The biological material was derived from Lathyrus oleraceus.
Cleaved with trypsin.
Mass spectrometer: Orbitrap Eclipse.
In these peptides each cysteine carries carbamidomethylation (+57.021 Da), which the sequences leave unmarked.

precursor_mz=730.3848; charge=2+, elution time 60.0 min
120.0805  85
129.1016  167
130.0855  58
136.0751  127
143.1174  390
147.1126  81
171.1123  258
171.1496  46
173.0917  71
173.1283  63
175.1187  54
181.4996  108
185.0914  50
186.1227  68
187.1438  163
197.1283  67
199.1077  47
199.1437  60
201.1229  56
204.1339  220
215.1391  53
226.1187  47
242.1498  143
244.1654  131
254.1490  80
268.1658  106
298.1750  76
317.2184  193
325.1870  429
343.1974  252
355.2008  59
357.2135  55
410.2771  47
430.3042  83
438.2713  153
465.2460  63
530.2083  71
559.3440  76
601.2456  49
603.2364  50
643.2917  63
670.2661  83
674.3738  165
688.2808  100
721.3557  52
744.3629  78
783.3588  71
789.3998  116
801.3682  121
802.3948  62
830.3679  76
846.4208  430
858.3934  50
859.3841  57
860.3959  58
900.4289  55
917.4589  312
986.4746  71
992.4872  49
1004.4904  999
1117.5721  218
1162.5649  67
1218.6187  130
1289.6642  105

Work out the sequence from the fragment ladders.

Precursor m/z 730.3848, charge 2+, neutral mass 1458.755 Da.

y series | from C-terminus | start H2O + H+ (19.018):
y1 147.1126: +128.0948 = K
y2 204.1339: +57.0213 = G
y3 317.2184: +113.0845 = L/I
y4 430.3042: +113.0858 = L/I
y5 559.3440: +129.0398 = E
y6 674.3738: +115.0298 = D
y7 789.3998: +115.0260 = perhaps D
y8 846.4208: +57.0210 = G
y9 917.4589: +71.0381 = A
y10 1004.4904: +87.0315 = S
y11 1117.5721: +113.0817 = L/I
y12 1218.6187: +101.0466 = T
y13 1289.6642: +71.0455 = A
Beyond the last y ion, up to the whole peptide (MH+): 170.10 = maybe A + V, or G + L/I; order not shown

In the b series, reading runs from the N-terminus and begins at a proton (1.007):
b2 171.1123: +170.1050 = maybe A + V, or G + L/I; order not shown
b3 242.1498: +71.0375 = A
b4 343.1974: +101.0476 = T

Result: {170.1050}ATLSAG{115.0260}DELLGK, incomplete where a mass is shown. L stands for leucine or isoleucine, which have the same mass.

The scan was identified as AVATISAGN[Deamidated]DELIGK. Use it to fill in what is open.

170.1050: AV, 170.106 by calculation
115.0260: N[Deamidated], 115.027 by calculation
The whole peptide comes to 1458.757 Da, against 1458.755 measured.

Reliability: confident
Peak assignments: y1-H2O+ (129.1016), y1-NH3+ (130.0855), a2+ (143.1174), y1+ (147.1126), b2+ (171.1123), int(AT) (173.0917), int(IS-CO) (173.1283), y2-H2O+ (186.1227), int(TI-CO) (187.1438), int(TI-H2O) (197.1283), int(IS) (201.1229), y2+ (204.1339), int(TI) (215.1391), b3+ (242.1498), y3+ (317.2184), b4-H2O+ (325.1870), b4+ (343.1974), y4+ (430.3042), b5-H2O+ (438.2713), y5+ (559.3440), y6+ (674.3738), y7+ (789.3998), y8+ (846.4208), y9-NH3+ (900.4289), y9+ (917.4589), y10-H2O+ (986.4746), y10+ (1004.4904), y11+ (1117.5721), y12+ (1218.6187), y13+ (1289.6642)